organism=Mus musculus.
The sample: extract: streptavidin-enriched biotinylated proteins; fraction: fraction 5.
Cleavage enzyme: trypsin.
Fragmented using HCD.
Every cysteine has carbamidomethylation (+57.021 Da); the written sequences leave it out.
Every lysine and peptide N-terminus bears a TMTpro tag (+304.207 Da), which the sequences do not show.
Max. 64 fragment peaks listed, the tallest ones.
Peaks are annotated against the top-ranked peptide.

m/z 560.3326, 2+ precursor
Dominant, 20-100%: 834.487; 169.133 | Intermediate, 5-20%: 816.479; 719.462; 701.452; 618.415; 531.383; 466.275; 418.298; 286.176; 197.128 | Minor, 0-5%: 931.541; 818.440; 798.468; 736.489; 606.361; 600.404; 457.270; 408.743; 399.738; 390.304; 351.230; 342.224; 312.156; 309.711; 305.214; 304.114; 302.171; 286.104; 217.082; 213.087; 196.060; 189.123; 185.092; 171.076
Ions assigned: 189.123 y2 +VA; 286.176 y3 +P; 418.298 b1 +L; 531.383 b2 +L; 618.415 b3 +S; 719.462 b4 +T; 834.487 b5 +D; 931.541 b6 +P; 600.404 b3-18; 701.452 b4-18; 816.479 b5-18; 390.304 a1; 169.133 int(PV-28); 185.092 int(DP-28); 197.128 int(PV); 213.087 int(DP); 217.082 int(TD); 286.104 int(STD-18); 302.171 int(LST); 304.114 int(STD); 312.156 int(DPV); 305.214 tag ion
Leading candidate: LLSTDPVA
ID confidence: very high, 99%
Molecular formula: C44[13C]7H87N9[15N]2O16 | Theoretical neutral mass: 1118.6508 Da | Precursor mass error: -0.1 ppm | Explained intensity: 88% | Bonds covered: 6 of 7 | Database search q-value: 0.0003 | Termini: one end was not made by the enzyme | Residues the ladder does not order: V7-A8